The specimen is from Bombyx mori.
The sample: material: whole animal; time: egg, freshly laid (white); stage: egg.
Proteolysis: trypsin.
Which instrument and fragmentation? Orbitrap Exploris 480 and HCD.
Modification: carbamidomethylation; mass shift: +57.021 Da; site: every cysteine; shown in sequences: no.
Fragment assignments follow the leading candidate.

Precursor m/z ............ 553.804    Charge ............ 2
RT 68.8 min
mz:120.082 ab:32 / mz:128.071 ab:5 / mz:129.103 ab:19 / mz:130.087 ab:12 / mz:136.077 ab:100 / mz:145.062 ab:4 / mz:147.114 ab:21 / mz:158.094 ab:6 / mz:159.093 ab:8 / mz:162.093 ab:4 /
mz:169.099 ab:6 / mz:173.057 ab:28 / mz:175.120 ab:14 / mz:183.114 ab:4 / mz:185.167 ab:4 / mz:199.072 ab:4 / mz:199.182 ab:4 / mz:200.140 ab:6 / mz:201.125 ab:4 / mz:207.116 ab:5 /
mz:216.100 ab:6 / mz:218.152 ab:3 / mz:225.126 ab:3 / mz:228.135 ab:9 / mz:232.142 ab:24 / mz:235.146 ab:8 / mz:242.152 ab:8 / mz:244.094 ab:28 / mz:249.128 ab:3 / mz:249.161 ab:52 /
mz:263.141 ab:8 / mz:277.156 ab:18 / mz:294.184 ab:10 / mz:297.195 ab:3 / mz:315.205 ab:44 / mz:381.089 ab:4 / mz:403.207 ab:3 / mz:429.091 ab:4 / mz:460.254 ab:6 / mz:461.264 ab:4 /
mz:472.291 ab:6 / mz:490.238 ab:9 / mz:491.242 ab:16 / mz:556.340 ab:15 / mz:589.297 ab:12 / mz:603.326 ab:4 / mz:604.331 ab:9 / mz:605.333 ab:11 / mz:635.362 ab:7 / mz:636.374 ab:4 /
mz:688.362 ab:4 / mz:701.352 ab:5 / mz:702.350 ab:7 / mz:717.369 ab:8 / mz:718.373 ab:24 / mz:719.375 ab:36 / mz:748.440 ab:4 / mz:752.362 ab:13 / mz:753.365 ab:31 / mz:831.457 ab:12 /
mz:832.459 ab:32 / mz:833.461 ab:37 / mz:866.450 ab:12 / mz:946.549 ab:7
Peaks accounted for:
mz,ion
175.120,y1 +R
403.207,y3 +NN
490.238,y4 +S
603.326,y5 +I
717.369,y6 +N
277.156,b2 +YL
158.094,y1-NH3
249.161,a2
136.077,imm Y
Top hit: YLINISNNR, 99%
Chemical formula: C48H79N15O15 | Monoisotopic mass: 1105.5880 Da | Intensity explained: 25% | Backbone bonds with an ion: 6 of 8 | Neutral mass: 1105.593 Da
Likely co-fragmented peptide: DGALYELDGR/2 at m/z 554.77, with b2 173.057, y2 232.142, b3 244.094, y4 460.254, y5 589.297, y6 752.362